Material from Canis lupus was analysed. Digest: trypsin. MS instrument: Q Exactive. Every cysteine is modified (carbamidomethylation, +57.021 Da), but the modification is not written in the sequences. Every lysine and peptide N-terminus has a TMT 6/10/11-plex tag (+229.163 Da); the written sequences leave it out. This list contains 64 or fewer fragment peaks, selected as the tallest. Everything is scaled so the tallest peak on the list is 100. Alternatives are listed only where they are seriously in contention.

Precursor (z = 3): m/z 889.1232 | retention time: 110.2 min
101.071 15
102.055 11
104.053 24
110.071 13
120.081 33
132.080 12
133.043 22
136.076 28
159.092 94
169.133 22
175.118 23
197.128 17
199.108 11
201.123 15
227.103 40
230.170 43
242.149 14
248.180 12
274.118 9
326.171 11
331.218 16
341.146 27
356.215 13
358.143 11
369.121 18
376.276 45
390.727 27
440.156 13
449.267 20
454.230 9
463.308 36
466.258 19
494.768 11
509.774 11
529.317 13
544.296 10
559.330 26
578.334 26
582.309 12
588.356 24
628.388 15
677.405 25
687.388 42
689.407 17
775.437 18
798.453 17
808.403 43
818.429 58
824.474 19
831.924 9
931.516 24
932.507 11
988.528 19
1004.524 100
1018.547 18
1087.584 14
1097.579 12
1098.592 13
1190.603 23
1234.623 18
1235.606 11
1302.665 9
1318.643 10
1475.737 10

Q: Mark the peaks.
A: y1+ (175.118) | y4+ (582.309) | y6+ (808.403) | y8+ (1004.524) | y9+ (1190.603) | b1+ (331.218) | b3+ (559.330) | b4+ (687.388) | b5+ (818.429) | b6+ (931.516) | b7+ (1018.547) | b9+ (1234.623) | internal PV-CO (169.133) | internal PV (197.128) | internal PE-CO (199.108) | internal LS (201.123) | internal PE (227.103) | internal LQ (242.149) | internal VPE (326.171) | internal PEM (358.143) | imm(Q) (101.071) | imm(E) (102.055) | imm(M) (104.053) | imm(Y) (136.076) | imm(W) (159.092) | intact tag (230.170)

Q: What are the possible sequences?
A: TIDQMLSSELQWPVPEMYLR
Reliability: secure